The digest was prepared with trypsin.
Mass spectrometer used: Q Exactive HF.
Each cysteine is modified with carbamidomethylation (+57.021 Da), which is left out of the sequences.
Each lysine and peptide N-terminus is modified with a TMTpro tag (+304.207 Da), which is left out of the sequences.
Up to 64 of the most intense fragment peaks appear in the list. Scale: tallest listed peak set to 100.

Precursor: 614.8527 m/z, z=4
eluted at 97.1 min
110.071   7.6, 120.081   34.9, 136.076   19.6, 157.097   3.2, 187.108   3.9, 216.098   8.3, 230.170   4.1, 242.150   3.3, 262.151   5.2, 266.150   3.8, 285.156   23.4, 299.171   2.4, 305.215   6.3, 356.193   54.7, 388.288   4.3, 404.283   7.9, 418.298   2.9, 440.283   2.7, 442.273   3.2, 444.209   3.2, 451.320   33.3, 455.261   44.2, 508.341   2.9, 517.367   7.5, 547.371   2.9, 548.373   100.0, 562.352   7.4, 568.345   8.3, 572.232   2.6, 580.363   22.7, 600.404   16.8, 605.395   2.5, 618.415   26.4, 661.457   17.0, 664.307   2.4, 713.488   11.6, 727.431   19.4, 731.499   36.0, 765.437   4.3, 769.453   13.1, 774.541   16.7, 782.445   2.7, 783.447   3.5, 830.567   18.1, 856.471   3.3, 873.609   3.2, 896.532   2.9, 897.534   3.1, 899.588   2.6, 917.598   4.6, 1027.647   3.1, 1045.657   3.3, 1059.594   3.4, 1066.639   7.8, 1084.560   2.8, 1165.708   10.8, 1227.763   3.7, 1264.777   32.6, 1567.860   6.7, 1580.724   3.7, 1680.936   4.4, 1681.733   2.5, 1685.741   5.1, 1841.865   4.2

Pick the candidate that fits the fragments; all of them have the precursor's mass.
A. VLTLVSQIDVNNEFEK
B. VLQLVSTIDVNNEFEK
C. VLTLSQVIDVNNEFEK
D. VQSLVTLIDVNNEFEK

A, which is VLTLVSQIDVNNEFEK. Matches (b and y ions) = 12 for A, 8 for B, 10 for C and 7 for D.

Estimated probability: 99%
Labelled peaks:
120.081  Imm-F
305.215  tag ion
404.283  b1
444.209  internal SQID
451.320  y1
517.367  b2
562.352  y2-H2O
580.363  y2
600.404  b3-H2O
618.415  b3
713.488  b4-H2O
727.431  y3
731.499  b4
830.567  b5
856.471  y4
899.588  b6-H2O
917.598  b6
1027.647  b7-H2O
1045.657  b7
1084.560  y6